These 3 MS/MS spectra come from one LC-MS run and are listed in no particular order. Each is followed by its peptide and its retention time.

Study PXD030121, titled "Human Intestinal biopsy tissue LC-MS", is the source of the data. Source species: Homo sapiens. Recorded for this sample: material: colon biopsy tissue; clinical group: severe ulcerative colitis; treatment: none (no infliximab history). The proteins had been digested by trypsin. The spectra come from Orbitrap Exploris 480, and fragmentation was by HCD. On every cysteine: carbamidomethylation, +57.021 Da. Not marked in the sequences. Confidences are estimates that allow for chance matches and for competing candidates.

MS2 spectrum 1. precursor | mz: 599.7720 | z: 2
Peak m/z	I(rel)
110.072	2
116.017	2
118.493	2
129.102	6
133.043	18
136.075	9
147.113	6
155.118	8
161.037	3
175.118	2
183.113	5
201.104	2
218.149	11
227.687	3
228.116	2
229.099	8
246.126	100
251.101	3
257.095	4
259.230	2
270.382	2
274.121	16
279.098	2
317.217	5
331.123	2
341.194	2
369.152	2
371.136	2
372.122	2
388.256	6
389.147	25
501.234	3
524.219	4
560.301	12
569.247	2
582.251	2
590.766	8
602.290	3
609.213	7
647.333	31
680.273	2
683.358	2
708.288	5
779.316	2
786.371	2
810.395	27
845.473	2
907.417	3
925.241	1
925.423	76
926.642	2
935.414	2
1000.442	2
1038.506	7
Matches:
1. CLDYSGDAVAK - confident, 99%
Identified fragments:
y1-H2O	129.102
a1	133.043
immonium Y	136.075
y1	147.113
y2	218.149
a2	246.126
YS internal	251.101
b2	274.121
DY internal	279.098
y3	317.217
SGDA internal	331.123
b3-H2O	371.136
y4	388.256
b3	389.147
y6	560.301
p-H2O^2	590.766
y7	647.333
y8	810.395
y9-H2O	907.417
y9	925.423
y10	1038.506
Eluted at 19.3 min

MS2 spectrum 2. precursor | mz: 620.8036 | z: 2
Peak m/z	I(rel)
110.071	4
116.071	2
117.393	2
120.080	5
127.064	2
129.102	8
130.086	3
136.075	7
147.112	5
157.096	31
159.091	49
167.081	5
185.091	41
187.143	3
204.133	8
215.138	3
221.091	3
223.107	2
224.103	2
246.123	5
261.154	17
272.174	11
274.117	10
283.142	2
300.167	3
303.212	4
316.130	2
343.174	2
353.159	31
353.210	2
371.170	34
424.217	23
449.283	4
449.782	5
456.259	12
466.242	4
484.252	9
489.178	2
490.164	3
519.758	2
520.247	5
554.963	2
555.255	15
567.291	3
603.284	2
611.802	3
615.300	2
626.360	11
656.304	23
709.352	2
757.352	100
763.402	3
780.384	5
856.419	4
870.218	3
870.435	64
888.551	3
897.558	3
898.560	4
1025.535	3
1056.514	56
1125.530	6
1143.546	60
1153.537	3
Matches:
1. PSWITTMYGGK - confident, 99%
Identified fragments:
y1-H2O	129.102
y1-NH3	130.086
immonium Y	136.075
y1	147.112
a2	157.096
immonium W	159.091
b2-H2O	167.081
b2	185.091
IT-CO internal	187.143
y2	204.133
IT internal	215.138
YG internal	221.091
SW-CO internal	246.123
y3	261.154
WI-CO internal	272.174
SW internal	274.117
WI internal	300.167
a3	343.174
b3-H2O	353.159
b3	371.170
y4	424.217
a4	456.259
b4-H2O	466.242
b4	484.252
y9-H2O^2	519.758
y9-NH3^2	520.247
y5	555.255
b5-H2O	567.291
p-H2O^2	611.802
y6	656.304
y7	757.352
y8	870.435
y9	1056.514
y10-H2O	1125.530
y10	1143.546
Eluted at 52.0 min

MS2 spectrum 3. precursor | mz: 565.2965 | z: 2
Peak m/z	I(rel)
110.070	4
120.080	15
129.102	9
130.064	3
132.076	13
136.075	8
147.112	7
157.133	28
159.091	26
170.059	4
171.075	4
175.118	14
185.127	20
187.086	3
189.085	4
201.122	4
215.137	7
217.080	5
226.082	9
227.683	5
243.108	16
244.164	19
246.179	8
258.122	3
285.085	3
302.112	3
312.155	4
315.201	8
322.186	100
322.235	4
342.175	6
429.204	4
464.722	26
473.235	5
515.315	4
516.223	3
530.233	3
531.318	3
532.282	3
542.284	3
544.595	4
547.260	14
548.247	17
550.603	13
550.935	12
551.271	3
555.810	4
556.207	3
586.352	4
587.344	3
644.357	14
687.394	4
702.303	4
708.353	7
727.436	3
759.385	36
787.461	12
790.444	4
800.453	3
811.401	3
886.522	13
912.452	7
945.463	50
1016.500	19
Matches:
1. LAWDESLAPK - confident, 99%
Identified fragments:
y1-H2O	129.102
y1	147.112
a2	157.133
immonium W	159.091
b2	185.127
y2	244.164
y3	315.201
y8-NH3^2	464.722
y8^2	473.235
y5	515.315
y6	644.357
b6	702.303
y7	759.385
y8	945.463
y9	1016.500
Eluted at 47.0 min